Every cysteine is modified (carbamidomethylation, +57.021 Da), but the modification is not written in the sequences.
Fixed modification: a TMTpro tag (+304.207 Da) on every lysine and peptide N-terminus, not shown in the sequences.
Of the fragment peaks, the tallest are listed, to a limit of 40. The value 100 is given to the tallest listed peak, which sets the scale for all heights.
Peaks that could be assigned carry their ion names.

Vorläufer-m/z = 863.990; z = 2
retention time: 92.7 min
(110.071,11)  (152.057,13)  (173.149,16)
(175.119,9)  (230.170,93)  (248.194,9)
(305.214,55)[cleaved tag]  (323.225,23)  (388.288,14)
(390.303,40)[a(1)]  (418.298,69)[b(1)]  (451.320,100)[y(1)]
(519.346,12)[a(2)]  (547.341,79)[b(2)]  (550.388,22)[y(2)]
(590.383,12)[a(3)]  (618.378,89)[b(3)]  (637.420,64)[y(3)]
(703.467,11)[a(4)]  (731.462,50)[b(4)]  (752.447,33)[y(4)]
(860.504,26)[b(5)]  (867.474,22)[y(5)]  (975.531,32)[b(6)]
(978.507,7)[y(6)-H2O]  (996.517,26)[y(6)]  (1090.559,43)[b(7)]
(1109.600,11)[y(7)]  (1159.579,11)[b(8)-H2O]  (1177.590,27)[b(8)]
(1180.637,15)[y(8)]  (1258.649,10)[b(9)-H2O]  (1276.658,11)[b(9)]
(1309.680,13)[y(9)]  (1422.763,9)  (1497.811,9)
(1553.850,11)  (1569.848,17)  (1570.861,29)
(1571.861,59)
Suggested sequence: LEAIEDDSVK (secure)
Mods: only the fixed ones; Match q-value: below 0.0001; From protein: Ubiquitin carboxyl-terminal hydrolase 14 (USP14, P54578); Protein positions: 215-224; Protein's organism: Homo sapiens; Residues whose order the peaks leave open: none

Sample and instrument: The sample under study is from Homo sapiens. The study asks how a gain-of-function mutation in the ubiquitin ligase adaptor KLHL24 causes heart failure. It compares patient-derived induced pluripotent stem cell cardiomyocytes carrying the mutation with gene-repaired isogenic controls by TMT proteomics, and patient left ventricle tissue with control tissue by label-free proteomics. The digesting enzyme was trypsin. MS2 spectra: HCD, acquired on Orbitrap Exploris 480.